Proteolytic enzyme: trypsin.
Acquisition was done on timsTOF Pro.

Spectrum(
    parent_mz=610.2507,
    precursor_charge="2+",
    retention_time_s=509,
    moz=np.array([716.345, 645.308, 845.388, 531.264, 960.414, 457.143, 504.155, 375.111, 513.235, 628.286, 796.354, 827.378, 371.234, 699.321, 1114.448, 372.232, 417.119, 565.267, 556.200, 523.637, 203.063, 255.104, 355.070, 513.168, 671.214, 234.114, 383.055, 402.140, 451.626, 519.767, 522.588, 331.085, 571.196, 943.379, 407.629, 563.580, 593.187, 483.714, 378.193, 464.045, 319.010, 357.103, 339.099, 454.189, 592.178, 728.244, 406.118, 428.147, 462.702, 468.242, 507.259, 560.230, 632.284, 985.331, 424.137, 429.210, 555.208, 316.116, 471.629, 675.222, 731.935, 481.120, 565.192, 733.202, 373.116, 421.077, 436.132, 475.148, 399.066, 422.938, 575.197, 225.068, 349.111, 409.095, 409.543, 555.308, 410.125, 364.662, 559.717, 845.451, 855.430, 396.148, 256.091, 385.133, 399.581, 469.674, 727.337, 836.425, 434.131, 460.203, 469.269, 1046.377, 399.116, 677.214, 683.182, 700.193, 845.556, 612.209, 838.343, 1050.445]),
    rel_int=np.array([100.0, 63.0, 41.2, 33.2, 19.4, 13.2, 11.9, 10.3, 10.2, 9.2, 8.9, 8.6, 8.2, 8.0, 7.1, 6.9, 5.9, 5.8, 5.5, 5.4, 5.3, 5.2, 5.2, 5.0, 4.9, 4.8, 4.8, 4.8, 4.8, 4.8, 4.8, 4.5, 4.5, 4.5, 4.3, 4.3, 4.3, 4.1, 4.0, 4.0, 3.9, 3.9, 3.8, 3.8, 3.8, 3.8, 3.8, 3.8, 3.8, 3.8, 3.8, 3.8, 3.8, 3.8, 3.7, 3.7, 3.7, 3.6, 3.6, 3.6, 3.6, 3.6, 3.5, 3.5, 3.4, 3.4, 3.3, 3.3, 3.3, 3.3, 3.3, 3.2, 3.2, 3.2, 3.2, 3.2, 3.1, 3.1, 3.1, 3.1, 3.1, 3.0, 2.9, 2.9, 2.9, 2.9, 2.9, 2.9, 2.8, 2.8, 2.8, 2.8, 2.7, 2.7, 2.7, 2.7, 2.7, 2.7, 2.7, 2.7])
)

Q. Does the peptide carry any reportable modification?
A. Yes. To be listed: carbamidomethylation on C8.

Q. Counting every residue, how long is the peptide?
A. Residue count: 11.

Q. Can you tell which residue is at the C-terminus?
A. Residue: arginine (R).

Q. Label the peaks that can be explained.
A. y3 +PVR at 371.23; y4 +C[Carbamidomethyl] at 531.26; y5 +N at 645.31; y6 +A at 716.35; y7 +E at 845.39; y8 +D at 960.41; b4 at 375.11; b5 +E at 504.16; b6 +A at 575.20; y5-17 at 628.29; y6-17 at 699.32; y7-18 at 827.38; y8-17 at 943.38; b4-18 at 357.10; b7-18 at 671.21; int(SD) at 203.06

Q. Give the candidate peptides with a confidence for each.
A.
  DGSDEANC[Carbamidomethyl]PVR 99%

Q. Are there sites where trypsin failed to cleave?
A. Count: 0.

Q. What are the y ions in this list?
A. y3, y4, y5, y6, y7 and y8.

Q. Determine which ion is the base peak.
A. m/z 716.345: y6, the last 6 residues (ANCPVR), charge 1+.

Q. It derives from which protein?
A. Very low density lipoprotein receptor (VLDLR, A0A674E1R5, Salmo trutta), residues 311 to 321 (other genes whose proteins hold it: 1).